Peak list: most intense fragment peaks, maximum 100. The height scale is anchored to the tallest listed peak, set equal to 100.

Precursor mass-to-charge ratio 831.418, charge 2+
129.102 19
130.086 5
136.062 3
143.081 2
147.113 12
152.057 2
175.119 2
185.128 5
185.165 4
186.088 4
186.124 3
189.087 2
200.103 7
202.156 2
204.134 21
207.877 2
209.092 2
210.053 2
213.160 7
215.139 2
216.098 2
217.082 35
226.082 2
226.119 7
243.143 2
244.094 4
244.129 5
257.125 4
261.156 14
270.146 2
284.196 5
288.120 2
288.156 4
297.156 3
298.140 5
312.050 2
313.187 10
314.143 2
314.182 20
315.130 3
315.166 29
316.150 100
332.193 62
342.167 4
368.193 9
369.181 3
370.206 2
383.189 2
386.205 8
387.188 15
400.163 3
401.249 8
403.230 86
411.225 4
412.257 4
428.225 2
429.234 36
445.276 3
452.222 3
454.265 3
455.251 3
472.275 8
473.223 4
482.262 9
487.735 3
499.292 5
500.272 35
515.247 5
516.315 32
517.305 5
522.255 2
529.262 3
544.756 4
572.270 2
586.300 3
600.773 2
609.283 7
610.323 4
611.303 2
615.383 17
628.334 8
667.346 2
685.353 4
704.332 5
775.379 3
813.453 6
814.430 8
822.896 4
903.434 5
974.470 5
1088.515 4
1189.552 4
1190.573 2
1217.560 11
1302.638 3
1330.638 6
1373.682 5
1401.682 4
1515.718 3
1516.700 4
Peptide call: AAERFEAQANELANK, 99%
Modifications: none
Explained intensity: 29%
Cleavages seen: 11 of 14
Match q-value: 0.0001
Species: Caenorhabditis elegans
Peak annotations: y1-H2O at 129.10; y1-NH3 at 130.09; b2 at 143.08; y1 at 147.11; y2-H2O at 243.14; a3 at 244.13; y2 at 261.16; y3-H2O at 314.18; int. ANE at 315.13; y3-NH3 at 315.17; y3 at 332.19; b4 at 428.23; y4 at 445.28; b8^2+ at 452.22; b9^2+ at 487.74; b10^2+ at 544.76; b11-NH3^2+ at 600.77; b11^2+ at 609.28; b6 at 704.33; b7 at 775.38; p-NH3^2+ at 822.90; b8 at 903.43; b9 at 974.47; b10 at 1088.52; b11 at 1217.56; a12 at 1302.64; b12 at 1330.64; y12-NH3 at 1373.68; b13 at 1401.68; b14 at 1515.72

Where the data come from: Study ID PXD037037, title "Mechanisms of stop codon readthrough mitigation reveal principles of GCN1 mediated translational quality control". The study covers Caenorhabditis elegans and Homo sapiens. Cleavage enzyme: trypsin. These are HCD spectra acquired on Q Exactive HF.